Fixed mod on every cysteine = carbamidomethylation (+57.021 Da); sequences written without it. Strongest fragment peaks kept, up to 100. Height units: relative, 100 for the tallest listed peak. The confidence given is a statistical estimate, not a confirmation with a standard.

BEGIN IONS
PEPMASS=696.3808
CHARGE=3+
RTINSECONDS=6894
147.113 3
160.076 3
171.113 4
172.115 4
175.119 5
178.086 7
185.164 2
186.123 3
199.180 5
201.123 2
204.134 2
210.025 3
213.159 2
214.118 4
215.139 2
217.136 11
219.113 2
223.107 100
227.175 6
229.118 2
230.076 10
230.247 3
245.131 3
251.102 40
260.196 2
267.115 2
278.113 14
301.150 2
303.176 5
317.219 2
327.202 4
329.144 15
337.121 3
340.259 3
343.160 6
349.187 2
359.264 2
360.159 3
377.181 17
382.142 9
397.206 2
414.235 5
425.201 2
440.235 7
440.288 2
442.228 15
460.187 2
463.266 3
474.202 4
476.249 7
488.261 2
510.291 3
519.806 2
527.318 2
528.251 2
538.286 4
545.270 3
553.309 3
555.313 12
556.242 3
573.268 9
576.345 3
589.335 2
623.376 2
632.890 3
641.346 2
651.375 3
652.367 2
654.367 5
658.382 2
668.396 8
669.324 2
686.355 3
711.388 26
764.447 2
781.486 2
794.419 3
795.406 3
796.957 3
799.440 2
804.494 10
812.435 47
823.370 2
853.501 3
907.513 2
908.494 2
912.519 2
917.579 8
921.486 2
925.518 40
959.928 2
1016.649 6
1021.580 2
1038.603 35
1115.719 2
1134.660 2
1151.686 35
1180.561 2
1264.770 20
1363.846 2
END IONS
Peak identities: 175.119 (y1), 185.164 (VI-28 internal), 186.123 (NV-28 internal), 199.180 (IL-28 internal), 201.123 (ID-28 internal), 213.159 (VI internal), 214.118 (NV internal), 215.139 (IT internal), 217.136 (MI-28 internal), 223.107 (a2), 227.175 (IL internal), 229.118 (ID internal), 230.076 (DN internal), 245.131 (MI internal), 251.102 (b2), 303.176 (y2), 327.202 (NVI internal), 329.144 (DNV internal), 340.259 (ILL internal), 343.160 (IDN internal), 360.159 (MID internal), 382.142 (b3), 440.235 (y3), 440.288 (NVIL internal), 442.228 (IDNV internal), 463.266 (y8^2), 474.202 (MIDN internal), 519.806 (y9^2), 576.345 (y10^2), 632.890 (y11^2), 654.367 (y5), 711.388 (y6), 794.419 (y7-18), 795.406 (y7-17), 796.957 (y14^2), 812.435 (y7), 823.370 (b7), 853.501 (y15^2), 907.513 (y8-18), 908.494 (y8-17), 925.518 (y8), 1021.580 (y9-17), 1038.603 (y9), 1134.660 (y10-17), 1151.686 (y10), 1264.770 (y11), 1363.846 (y12)
Sequence: SYMIDNVILLITGTLHQR, probability 99%
Mods: none
Formula: C93H155N25O27S
Precursor error: -1.9 ppm
Explained intensity: 71%
Protein match: V-type proton ATPase subunit d 1 (ATP6V0D1, P61421)
Location: 103-120
Organism: Homo sapiens
Neutral mass: 2086.121 Da
Order taken from the database: S1-Y2, D5-N6, T14-L15

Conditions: The specimen is from Homo sapiens. The sample: material: lung tissue; clinical group: adjacent non-malignant lung tissue; method: nanoLC-MS/MS, Q Exactive Plus, data-dependent, label-free. Tandem mass spectra were obtained by HCD.